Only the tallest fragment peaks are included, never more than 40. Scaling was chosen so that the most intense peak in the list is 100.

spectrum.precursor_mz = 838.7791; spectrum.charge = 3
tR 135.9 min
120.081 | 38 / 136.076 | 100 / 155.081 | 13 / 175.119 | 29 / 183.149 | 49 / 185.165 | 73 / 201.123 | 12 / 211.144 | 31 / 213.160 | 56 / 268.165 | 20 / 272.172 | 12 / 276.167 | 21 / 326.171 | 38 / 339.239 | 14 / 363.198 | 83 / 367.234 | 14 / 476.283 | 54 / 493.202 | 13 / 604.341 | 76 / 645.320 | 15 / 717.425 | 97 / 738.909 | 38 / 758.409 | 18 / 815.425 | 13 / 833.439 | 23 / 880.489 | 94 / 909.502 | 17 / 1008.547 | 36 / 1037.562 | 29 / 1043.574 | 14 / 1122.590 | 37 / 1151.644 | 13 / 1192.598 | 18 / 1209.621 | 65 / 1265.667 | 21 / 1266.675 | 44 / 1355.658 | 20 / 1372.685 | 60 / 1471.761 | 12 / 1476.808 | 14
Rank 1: VLFDTSIGPLVYSNQYLQISTR
Probability: 0.99
Formula: C115H180N28O35 | Calculated mass: 2513.3166 Da | Precursor mass error: -0.4 ppm | Intensity explained: 83% | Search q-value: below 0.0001
Assignments: imm F = 120.081 | imm Y = 136.076 | int(GP) = 155.081 | y1 = 175.119 | int(PL-28) = 183.149 | a2 = 185.165 | int(SI) = 201.123 | int(PL) = 211.144 | b2 = 213.160 | int(IGP) = 268.165 | y2 = 276.167 | y3 = 363.198 | int(GPLV) = 367.234 | y4 = 476.283 | int(YSNQ) = 493.202 | y5 = 604.341 | b6-18 = 645.320 | y6 = 717.425 | b7-18 = 758.409 | b8-18 = 815.425 | b8 = 833.439 | y7 = 880.489 | y8 = 1008.547 | b10 = 1043.574 | y9 = 1122.590 | y10-17 = 1192.598 | y10 = 1209.621 | y11-17 = 1355.658 | y11 = 1372.685 | y12 = 1471.761

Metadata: The sample analysed here came from Mus musculus. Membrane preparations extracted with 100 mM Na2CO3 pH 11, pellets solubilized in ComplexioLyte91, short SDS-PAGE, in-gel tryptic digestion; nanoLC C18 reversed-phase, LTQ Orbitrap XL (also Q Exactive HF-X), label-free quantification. Sample details: genotype: wild type; material: intestine; extract: integral membrane fraction (carbonate-extracted); time: adult. Enzymatic digestion was performed using trypsin.